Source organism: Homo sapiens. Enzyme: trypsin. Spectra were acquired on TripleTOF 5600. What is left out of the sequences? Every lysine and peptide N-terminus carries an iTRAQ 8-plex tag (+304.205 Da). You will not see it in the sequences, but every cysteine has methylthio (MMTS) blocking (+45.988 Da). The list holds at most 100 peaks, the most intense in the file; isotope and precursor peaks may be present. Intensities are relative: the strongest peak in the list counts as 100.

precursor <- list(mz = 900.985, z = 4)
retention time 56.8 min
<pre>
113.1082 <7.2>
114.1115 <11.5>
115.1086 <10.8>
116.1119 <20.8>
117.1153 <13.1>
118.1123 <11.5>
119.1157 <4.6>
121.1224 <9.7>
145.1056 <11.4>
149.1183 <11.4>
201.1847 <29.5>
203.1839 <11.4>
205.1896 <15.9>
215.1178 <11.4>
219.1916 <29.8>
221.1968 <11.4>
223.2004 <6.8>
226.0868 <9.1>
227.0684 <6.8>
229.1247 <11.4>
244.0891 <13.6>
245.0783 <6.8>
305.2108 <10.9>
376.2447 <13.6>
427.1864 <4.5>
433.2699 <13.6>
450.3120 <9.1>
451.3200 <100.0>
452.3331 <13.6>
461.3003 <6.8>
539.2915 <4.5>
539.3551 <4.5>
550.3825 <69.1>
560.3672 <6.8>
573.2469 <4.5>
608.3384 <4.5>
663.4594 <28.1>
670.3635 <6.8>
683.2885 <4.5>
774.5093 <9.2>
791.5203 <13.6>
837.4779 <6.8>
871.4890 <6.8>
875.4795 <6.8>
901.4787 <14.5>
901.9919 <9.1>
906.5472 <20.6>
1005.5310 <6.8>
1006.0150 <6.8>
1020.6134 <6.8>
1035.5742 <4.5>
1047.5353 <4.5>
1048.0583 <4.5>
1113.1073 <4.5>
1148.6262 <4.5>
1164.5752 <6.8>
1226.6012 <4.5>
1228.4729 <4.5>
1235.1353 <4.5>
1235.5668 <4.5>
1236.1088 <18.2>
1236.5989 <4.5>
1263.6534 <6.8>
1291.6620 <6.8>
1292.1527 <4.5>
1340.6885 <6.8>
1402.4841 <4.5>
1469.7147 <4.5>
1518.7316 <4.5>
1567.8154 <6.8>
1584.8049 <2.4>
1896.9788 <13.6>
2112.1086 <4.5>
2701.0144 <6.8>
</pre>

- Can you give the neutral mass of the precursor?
  The neutral mass is 3599.911 Da, from (m/z − 1.00728) × 4.

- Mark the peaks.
  y1 +K (451.3200); y2 +V (550.3825); y3 +L (663.4594); y4 +Q (791.5203); y5 +D (906.5472); y22++ (1584.8049); b1 +Q (433.2699); b6++ (670.3635); b8 +LD (1567.8154); b11 +VTE (1896.9788); b12++ +L (1005.5310); b17++ (1291.6620); b20++ +LDQ (1469.7147); y4-NH3 (774.5093); b13-NH3++ (1047.5353); b16-NH3++ (1226.6012); int ED (245.0783); cleaved tag (305.2108); reporter (113.1082); reporter (114.1115); reporter (115.1086); reporter (116.1119); reporter (117.1153); reporter (118.1123); reporter (119.1157); reporter (121.1224); b17++ isotope (1292.1527)

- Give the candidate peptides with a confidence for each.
  QEDKDDLDVTELTNEDLLDQLVK (0.99)

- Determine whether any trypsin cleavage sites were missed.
  Yes, 1: after K4.

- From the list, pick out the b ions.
  b1, b6, b8, b11, b12, b17 and b20.